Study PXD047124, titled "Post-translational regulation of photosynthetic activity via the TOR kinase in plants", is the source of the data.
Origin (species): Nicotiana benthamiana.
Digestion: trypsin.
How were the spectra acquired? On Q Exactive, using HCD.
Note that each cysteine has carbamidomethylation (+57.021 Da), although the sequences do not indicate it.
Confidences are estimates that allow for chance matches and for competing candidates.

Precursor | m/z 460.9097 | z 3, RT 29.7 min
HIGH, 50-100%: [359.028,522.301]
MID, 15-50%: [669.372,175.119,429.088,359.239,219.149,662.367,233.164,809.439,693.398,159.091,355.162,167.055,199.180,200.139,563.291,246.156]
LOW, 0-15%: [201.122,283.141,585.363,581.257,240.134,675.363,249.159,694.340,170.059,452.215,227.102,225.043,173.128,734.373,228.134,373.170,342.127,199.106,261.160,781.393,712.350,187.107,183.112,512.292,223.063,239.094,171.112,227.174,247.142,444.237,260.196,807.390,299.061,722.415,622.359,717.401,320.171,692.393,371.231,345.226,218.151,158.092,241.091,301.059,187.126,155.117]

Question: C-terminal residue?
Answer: Arginine, i.e. R.

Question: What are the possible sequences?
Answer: EKDPELFYLAR 99%

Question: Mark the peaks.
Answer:
| m/z | ion |
|---|---|
| 175.12 | y1 |
| 246.16 | y2 |
| 359.24 | y3 |
| 522.30 | y4 |
| 669.37 | y5 |
| 373.17 | b3 |
| 712.35 | b6 |
| 158.09 | y1-NH3 |
| 240.13 | b2-H2O |
| 355.16 | b3-H2O |
| 452.22 | b4-H2O |
| 227.10 | b4-NH3^2 |
| 581.26 | b5-H2O |
| 694.34 | b6-H2O |
| 342.13 | internal DPE |

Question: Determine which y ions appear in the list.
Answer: y1, y2, y3, y4 and y5.

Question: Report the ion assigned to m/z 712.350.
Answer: At m/z 712.350: b6, corresponding to the first 6 residues (EKDPEL), charge 1+.

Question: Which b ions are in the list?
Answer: b3 and b6.

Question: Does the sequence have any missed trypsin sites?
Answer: Missed cleavage count: 1; located after K2.